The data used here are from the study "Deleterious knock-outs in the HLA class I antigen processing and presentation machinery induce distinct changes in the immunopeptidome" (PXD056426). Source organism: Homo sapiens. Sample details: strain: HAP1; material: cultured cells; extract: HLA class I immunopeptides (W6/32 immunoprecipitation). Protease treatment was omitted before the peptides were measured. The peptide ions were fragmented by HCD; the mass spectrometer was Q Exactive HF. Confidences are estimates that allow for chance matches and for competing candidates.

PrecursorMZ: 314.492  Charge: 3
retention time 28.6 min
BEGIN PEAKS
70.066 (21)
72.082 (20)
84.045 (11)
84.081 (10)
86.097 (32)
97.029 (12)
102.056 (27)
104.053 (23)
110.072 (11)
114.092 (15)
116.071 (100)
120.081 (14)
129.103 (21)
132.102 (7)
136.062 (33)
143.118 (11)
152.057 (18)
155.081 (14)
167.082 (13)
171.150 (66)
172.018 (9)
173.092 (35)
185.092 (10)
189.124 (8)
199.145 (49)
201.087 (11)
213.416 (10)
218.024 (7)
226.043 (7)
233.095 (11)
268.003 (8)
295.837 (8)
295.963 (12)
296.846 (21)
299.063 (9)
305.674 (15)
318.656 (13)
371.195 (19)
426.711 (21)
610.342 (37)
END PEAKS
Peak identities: 84.045 -> Imm-E-H2O; 86.097 -> Imm-L/I; 102.056 -> Imm-E; 104.053 -> Imm-M; 110.072 -> Imm-H; 114.092 -> y1-H2O+; 132.102 -> y1+; 173.092 -> a2+; 189.124 -> y2+; 201.087 -> b2+; 305.674 -> y6++; 371.195 -> y7++; 426.711 -> y8-H2O++; 610.342 -> y6+
Interpretation: AEMGARHGL (confidence 99%)
Modified residues: none; Chemical formula: C38H64N14O12S; Theoretical neutral mass: 940.4549 Da; Protein: Valine--tRNA ligase, mitochondrial (VARS2, Q5ST30); Organism: Homo sapiens; Measured neutral mass: 940.454 Da; Residues the ladder does not order: A1-E2, G4-H7